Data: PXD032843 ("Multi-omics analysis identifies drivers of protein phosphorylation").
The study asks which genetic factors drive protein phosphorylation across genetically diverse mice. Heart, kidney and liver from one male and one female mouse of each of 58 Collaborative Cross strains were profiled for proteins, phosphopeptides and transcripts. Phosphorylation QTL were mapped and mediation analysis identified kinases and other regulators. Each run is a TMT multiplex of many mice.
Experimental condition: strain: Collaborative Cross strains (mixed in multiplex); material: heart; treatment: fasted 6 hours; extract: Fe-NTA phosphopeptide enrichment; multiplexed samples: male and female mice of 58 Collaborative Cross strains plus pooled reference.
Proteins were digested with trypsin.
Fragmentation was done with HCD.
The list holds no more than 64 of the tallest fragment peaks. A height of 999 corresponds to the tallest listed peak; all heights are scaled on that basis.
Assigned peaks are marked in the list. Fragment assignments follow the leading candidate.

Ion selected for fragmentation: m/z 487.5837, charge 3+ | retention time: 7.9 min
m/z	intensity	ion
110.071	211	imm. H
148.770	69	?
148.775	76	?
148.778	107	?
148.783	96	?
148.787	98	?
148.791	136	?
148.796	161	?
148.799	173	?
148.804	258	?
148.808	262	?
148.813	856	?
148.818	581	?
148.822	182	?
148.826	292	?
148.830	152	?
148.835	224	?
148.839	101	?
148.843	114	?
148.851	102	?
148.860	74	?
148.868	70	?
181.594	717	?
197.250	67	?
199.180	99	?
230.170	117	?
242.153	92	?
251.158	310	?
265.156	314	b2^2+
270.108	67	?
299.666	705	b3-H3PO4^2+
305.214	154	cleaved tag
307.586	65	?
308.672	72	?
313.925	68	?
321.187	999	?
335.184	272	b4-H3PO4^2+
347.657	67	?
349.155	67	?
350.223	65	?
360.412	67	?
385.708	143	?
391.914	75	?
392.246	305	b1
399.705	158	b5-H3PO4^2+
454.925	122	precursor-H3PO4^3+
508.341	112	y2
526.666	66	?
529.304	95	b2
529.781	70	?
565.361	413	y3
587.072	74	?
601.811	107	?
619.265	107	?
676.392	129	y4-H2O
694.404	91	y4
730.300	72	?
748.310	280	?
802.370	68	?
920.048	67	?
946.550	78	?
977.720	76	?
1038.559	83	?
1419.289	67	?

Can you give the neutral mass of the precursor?
1459.729 Da; that is (m/z − 1.00728) times 3.

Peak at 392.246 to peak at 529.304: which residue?
Measured gap 137.058 versus residue mass 137.059: a match to histidine (H).

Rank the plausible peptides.
#1 [TMTpro]-SHS[Phospho]AEGGK[TMTpro] - secure, 99%

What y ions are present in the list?
y2, y3 and y4.

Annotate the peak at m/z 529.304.
The peak at m/z 529.304 comes from b2, that is, the first 2 residues (SH), charge 1+.

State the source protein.
Cyclin-dependent kinase 11B (Cdk11b, P24788), residues 113 to 120.